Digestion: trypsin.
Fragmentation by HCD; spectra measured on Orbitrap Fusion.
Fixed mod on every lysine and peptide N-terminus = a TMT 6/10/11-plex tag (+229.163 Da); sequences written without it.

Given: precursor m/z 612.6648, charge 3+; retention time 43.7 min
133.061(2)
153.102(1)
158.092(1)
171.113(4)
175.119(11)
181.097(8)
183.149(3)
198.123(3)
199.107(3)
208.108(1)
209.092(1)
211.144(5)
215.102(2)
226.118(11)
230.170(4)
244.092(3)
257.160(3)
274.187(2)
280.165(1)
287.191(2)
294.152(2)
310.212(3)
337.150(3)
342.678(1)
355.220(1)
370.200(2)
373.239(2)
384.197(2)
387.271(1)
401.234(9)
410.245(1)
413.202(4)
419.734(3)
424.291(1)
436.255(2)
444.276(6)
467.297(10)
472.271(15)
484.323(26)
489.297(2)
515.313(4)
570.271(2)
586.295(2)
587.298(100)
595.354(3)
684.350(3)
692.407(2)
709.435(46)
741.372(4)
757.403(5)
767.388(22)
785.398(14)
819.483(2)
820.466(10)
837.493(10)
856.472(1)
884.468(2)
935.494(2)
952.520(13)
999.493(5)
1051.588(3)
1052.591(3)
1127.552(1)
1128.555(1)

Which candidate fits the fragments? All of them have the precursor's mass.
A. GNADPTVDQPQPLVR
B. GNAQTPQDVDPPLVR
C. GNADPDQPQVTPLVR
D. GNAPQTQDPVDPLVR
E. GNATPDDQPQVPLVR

A

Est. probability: 99%
Interpreted peaks: y1-NH3 = 158.092 | int. PT-CO = 171.113 | y1 = 175.119 | int. PT-H2O = 181.097 | int. PL-CO = 183.149 | int. QP-CO = 198.123 | int. PT = 199.107 | int. PL = 211.144 | int. VD = 215.102 | int. QP = 226.118 | tag ion = 230.170 | int. DQ = 244.092 | y2-NH3 = 257.160 | y2 = 274.187 | b1 = 287.191 | int. PLV = 310.212 | y6^2 = 355.220 | a2 = 373.239 | y3 = 387.271 | b2 = 401.234 | int. DPTV = 413.202 | int. PQPL = 436.255 | a3 = 444.276 | y4-NH3 = 467.297 | b3 = 472.271 | y4 = 484.323 | b4-NH3 = 570.271 | b4 = 587.298 | y5-NH3 = 595.354 | b5 = 684.350 | y6-NH3 = 692.407 | y6 = 709.435 | a6 = 757.403 | b6-H2O = 767.388 | b6 = 785.398 | y7-NH3 = 820.466 | y7 = 837.493 | a7 = 856.472 | b7 = 884.468 | y8-NH3 = 935.494 | y8 = 952.520 | b8 = 999.493 | y9 = 1051.588 | y9+i = 1052.591 | b9 = 1127.552 | b9+i = 1128.555